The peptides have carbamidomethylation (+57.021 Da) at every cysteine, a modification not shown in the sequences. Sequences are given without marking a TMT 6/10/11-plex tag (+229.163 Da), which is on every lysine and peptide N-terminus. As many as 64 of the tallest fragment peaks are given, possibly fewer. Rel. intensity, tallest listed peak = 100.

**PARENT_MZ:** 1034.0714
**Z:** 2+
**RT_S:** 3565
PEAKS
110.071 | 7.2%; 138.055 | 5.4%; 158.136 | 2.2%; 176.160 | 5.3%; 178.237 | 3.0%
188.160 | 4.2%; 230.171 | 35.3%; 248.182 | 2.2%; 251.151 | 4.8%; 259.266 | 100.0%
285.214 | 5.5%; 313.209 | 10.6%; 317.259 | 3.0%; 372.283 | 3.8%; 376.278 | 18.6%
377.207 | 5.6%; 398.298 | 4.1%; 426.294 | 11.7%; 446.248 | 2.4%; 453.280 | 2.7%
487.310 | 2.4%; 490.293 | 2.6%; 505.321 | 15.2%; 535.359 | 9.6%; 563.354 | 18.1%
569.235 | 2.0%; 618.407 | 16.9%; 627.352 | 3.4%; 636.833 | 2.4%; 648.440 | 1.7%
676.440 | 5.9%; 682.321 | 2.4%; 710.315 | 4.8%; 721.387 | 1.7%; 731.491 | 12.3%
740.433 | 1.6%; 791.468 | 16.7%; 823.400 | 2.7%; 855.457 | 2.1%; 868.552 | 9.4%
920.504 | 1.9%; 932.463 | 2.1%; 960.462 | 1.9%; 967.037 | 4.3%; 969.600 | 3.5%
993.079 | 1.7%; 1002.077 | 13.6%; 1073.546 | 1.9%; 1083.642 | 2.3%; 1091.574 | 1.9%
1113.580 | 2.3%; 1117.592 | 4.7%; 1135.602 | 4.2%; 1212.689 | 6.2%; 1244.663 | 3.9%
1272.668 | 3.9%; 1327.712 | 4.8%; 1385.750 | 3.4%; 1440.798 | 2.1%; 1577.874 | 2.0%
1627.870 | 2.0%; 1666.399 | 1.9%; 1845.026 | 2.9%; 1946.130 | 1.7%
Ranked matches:
* M(ox)LHLDENTHLIEK: low, 50%
* M(ox)IHLDENTHLIEK: low, 50%
These differ only by I and L, which have the same mass.
Observed mass: 2066.128 Da
Fragment ions for the first candidate: 230.171 tag ion, 376.278 y1+, 563.354 b3-CH4SO+, 618.407 y3+, 791.468 b5-CH4SO+, 505.321 y2+, 1002.077 p-CH4SO++, 731.491 y4+, 426.294 b2-CH4SO+, 868.552 y5+, 110.071 immonium H, 1212.689 y8+, 676.440 b4-CH4SO+, 377.207 b1+, 1327.712 y9+, 1135.602 b8-CH4SO+, 1272.668 b9-CH4SO+, 969.600 y6+, 1385.750 b10-CH4SO+, 627.352 b3+, 490.293 b2+, 487.310 y2-H2O+, 1083.642 y7+, 855.457 b5+, 1440.798 y10+, 1627.870 b12-CH4SO+, 920.504 b6-CH4SO+, 740.433 b4+

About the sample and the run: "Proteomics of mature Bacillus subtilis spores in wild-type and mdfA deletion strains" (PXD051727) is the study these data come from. The sample under study is from Bacillus subtilis PY79. Recorded for this sample: strain: PY79; material: mature spores; extract: high pH reversed-phase peptide fraction; fraction: 3. The enzyme used for digestion was trypsin. Analysis was carried out on Orbitrap Fusion.